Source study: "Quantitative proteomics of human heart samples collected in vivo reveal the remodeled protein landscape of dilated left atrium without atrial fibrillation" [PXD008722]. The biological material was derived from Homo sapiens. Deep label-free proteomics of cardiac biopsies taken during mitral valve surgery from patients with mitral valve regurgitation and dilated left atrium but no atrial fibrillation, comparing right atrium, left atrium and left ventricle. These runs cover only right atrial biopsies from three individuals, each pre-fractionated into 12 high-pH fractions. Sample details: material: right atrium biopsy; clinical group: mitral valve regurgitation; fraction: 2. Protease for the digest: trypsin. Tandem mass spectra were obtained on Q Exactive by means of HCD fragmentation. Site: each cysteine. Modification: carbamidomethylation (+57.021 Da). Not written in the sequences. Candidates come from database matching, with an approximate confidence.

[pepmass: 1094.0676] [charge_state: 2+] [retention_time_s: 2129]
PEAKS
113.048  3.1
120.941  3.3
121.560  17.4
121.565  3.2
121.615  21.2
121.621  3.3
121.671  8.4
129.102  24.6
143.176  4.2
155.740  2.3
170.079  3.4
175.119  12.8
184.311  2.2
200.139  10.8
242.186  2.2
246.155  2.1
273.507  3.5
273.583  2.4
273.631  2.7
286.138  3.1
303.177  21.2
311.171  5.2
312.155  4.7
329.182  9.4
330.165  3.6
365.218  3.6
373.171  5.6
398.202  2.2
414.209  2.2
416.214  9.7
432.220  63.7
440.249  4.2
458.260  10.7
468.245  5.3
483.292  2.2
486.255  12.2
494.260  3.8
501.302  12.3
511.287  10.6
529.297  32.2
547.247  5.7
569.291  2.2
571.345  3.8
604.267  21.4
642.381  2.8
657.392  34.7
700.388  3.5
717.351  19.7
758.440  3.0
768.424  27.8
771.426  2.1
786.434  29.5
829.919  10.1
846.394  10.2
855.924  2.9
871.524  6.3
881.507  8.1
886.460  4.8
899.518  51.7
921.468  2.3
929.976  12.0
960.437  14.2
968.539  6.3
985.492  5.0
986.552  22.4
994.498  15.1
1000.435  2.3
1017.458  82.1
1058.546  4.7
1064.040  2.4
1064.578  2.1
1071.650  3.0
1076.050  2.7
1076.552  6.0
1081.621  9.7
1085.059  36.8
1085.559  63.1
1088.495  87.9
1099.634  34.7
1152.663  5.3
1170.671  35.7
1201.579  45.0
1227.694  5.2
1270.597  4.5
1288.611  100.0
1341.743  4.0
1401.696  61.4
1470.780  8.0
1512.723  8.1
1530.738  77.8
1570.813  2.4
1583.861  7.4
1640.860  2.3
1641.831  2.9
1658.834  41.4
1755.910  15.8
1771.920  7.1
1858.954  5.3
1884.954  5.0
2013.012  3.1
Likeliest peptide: AKESLKELSLAGNELGDEGAR (confidence 99%)
Modifications: none | Monoisotopic mass: 2186.1179 Da | Share of listed intensity explained: 88% | Bonds covered: 20 of 20 | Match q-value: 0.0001 | Source protein: Ribonuclease inhibitor (RNH1, P13489) | Order not fixed by the main ion series: none
Explained peaks: 175.119 (y1); 200.139 (b2); 242.186 (LK internal); 246.155 (y2); 286.138 (LGD internal); 303.177 (y3); 311.171 (b3-H2O); 312.155 (b3-NH3); 329.182 (b3); 330.165 (ESL internal); 398.202 (b4-H2O); 414.209 (y4-H2O); 416.214 (b4); 432.220 (y4); 458.260 (KESL internal); 501.302 (a5); 511.287 (b5-H2O); 529.297 (b5); 547.247 (y5); 604.267 (y6); 657.392 (b6); 717.351 (y7); 758.440 (a7); 768.424 (b7-H2O); 786.434 (b7); 829.919 (y16²⁺); 846.394 (y8); 871.524 (a8); 881.507 (b8-H2O); 886.460 (y17²⁺); 899.518 (b8); 921.468 (y18-NH3²⁺); 929.976 (y18²⁺); 960.437 (y9); 968.539 (b9-H2O); 985.492 (y19-H2O²⁺); 986.552 (b9); 994.498 (y19²⁺); 1000.435 (y10-NH3); 1017.458 (y10); 1058.546 (y20²⁺); 1081.621 (b10-H2O); 1085.059 (p-H2O²⁺); 1085.559 (p-NH3²⁺); 1088.495 (y11); 1099.634 (b10); 1152.663 (b11-H2O); 1170.671 (b11); 1201.579 (y12); 1227.694 (b12); 1270.597 (y13-H2O); 1288.611 (y13); 1341.743 (b13); 1401.696 (y14); 1470.780 (b14); 1512.723 (y15-H2O); 1530.738 (y15); 1583.861 (b15); 1658.834 (y16); 1755.910 (b17); 1771.920 (y17); 1858.954 (y18); 1884.954 (b18); 2013.012 (b20)